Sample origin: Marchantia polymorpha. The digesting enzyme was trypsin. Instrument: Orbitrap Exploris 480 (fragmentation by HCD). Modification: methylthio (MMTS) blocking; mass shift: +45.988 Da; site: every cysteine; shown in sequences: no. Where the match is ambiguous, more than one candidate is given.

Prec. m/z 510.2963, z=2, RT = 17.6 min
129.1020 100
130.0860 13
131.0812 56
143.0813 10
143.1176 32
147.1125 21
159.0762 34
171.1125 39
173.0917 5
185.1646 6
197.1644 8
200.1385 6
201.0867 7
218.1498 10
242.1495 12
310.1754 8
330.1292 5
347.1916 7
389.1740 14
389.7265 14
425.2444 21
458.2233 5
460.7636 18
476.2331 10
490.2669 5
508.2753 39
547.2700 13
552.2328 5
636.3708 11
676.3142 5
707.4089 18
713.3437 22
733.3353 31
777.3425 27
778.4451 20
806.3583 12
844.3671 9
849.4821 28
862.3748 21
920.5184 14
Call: VAAAAKPTYK
Conf.: 0.99
Modifications: none
Calculated mass: 1018.5811 Da
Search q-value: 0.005
From protein: UDP-glucose 4,6-dehydratase (AXG93_4666s1170, A0A176W4M3)
Location: 387-396
Measured neutral mass: 1018.578 Da
Order not fixed by the main ion series: P7-T8
What each peak is:
y1-18 129.10
y1-17 130.09
int. AA 143.08
a2 143.12
y1 147.11
b2 171.11
int. AK 200.14
b3 242.15
y2 310.18
y7(2+) 389.73
y8(2+) 425.24
y9(2+) 460.76
y4-18 490.27
y4 508.28
y5 636.37
y6 707.41
y7 778.45
y8 849.48
y9 920.52